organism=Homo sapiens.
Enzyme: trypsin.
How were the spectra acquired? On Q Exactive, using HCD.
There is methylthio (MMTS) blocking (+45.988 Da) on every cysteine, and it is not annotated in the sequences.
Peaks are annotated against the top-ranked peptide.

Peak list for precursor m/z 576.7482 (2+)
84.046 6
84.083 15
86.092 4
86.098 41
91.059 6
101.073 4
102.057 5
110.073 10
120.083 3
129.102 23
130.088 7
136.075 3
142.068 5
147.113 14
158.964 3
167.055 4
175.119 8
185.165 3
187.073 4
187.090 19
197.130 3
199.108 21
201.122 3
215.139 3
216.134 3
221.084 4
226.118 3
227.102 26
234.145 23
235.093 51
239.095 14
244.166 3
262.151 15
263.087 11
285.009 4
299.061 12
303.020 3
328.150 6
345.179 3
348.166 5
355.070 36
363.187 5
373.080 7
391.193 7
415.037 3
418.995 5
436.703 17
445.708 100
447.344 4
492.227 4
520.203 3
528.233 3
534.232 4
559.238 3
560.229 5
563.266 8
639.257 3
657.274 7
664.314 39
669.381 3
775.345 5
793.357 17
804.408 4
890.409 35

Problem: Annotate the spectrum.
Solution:
| m/z | ion |
|---|---|
| 147.113 | y1 |
| 234.145 | y2 |
| 363.187 | y3 |
| 492.227 | y4 |
| 563.266 | y5 |
| 664.314 | y6 |
| 793.357 | y7 |
| 890.409 | y8 |
| 445.708 | y8++ |
| 520.203 | y9++ |
| 263.087 | b2 |
| 129.102 | y1-H2O |
| 130.088 | y1-NH3 |
| 216.134 | y2-H2O |
| 345.179 | y3-H2O |
| 775.345 | y7-H2O |
| 436.703 | y8-H2O++ |
| 235.093 | a2 |
| 199.108 | internal PE-CO |
| 227.102 | internal PE |
| 328.150 | internal PET |
| 528.233 | internal PETAE |
| 657.274 | internal PETAEE |
| 86.098 | imm(L/I) |

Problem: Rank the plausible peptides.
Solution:
* LCPETAEESK (prob. 0.99)

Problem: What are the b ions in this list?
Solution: b2.

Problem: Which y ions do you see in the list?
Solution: y1, y2, y3, y4, y5, y6, y7, y8 and y9.

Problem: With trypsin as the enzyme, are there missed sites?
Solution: No missed sites.

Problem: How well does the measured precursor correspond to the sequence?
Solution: Referenced to the computed m/z of 576.7492, the error is -1.7 ppm.